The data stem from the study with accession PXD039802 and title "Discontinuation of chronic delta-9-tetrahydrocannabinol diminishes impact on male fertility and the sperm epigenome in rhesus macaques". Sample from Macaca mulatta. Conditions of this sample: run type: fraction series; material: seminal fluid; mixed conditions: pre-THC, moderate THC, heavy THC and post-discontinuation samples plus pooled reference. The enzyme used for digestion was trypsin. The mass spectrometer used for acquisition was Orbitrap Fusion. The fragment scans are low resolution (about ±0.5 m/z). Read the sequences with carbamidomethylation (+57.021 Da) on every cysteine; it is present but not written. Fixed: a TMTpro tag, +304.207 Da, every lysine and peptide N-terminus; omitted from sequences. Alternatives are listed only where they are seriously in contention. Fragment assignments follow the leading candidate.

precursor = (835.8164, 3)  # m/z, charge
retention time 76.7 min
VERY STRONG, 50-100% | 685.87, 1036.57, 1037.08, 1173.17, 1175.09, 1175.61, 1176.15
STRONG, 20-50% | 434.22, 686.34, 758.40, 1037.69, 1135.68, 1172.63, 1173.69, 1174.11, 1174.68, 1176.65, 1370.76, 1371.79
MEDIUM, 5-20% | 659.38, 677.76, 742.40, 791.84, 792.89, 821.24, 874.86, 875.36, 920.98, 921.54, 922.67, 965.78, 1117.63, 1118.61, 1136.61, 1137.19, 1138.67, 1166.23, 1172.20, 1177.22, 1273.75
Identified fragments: 1176.65 y7, 1273.75 y8, 1370.76 y9, 685.87 y9++, 742.40 y10++, 792.89 y11++, 874.86 y12++, 1036.57 y15++, 434.22 b1, 659.38 b3, 758.40 b4, 921.54 b5, 1135.68 b7, 791.84 b11++, 920.98 b13++, 1117.63 b7-H2O, 1118.61 b7-NH3, 1136.61 b7 isotope, 1371.79 y9 isotope
Ranking:
#1 EPQVYTLPPPREELTK, probability 0.99
Mods: only the fixed ones
Share of listed intensity explained: 40%
Cleavages seen: 10 of 15
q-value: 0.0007